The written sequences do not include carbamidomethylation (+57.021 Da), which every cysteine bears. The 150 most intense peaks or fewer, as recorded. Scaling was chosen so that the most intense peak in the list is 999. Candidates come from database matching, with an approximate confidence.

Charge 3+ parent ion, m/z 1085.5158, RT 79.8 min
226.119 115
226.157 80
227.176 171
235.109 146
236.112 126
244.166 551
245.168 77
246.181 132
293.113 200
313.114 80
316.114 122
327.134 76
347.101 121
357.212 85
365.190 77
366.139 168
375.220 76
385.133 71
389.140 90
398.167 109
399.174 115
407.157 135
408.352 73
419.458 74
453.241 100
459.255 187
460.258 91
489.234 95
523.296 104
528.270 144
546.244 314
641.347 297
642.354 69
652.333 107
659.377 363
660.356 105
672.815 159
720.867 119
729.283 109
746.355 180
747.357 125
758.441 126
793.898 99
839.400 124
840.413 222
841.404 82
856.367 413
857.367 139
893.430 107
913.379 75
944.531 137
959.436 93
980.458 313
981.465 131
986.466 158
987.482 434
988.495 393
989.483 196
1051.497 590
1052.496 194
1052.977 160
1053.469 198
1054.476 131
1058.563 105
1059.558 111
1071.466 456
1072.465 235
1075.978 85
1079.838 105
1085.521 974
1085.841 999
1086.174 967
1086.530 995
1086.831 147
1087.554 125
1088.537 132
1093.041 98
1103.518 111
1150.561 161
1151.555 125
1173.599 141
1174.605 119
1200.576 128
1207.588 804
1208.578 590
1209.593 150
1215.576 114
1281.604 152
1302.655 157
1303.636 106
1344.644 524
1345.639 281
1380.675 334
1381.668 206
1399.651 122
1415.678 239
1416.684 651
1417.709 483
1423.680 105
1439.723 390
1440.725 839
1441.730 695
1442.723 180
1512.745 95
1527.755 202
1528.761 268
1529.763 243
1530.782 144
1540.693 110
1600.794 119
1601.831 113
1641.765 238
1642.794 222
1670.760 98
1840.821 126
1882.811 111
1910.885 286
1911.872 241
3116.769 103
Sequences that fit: not identified
Observed mass: 3253.526 Da

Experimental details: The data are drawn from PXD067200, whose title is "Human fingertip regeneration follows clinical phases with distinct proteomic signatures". Taxon: Homo sapiens. Conditions of this sample: material: wound fluid; clinical group: fingertip amputation wound; treatment: silicone finger cap. The digest was prepared with trypsin. The experiment used Q Exactive HF as its mass spectrometer.